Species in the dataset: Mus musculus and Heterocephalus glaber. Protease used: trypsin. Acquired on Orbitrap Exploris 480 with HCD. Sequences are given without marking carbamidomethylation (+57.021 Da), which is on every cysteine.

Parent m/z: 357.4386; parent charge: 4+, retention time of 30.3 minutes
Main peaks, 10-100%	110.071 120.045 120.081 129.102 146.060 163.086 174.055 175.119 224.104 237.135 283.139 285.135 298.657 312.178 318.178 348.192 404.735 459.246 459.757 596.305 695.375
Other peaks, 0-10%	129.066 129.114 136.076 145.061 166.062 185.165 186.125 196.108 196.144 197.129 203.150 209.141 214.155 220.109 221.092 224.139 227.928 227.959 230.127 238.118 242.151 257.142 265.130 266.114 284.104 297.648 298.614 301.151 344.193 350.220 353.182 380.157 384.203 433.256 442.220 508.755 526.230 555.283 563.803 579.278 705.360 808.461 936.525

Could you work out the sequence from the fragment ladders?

The precursor ion (m/z 357.4386, charge 4+) has a neutral mass of 1425.725 Da.

The y ladder begins at 19.018 (water plus a proton) and is read from the C-terminus:
y1 175.119: +156.101 = R
y2 312.178: +137.059 = H
y3 459.246: +147.068 = F
y4 596.305: +137.059 = H
y5 695.375: +99.070 = V
y6 808.461: +113.086 = L/I
y7 936.525: +128.064 = Q
The whole peptide (MH+) lies 490.21 above the last y ion, matching residues left unassigned

That gives [gap 490.21]QLVHFHR; these steps do not settle the rest. Each L may be isoleucine.

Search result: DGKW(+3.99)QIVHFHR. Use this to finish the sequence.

- DGKW(+3.99): calculated 490.218, observed 490.21
Calculated mass 1425.727 Da; observed 1425.725 Da.

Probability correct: 90%
Assignments:
110.071 imm. H
120.081 imm. F
129.114 imm. R
145.061 a2+
175.119 y1+
186.125 internal GK
209.141 internal VH-CO
214.155 internal QI-CO
230.127 y3++
237.135 internal VH
242.151 internal QI
257.142 internal HF-CO
283.139 b3-H2O+
285.135 internal HF
298.657 y4++
301.151 b3+
312.178 y2+
348.192 y5++
350.220 internal IVH
353.182 parent-NH3++++
384.203 internal VHF
404.735 y6++
442.220 y3-NH3+
459.246 y3+
555.283 y8-NH3++
563.803 y8++
579.278 y4-NH3+
596.305 y4+
695.375 y5+
808.461 y6+
936.525 y7+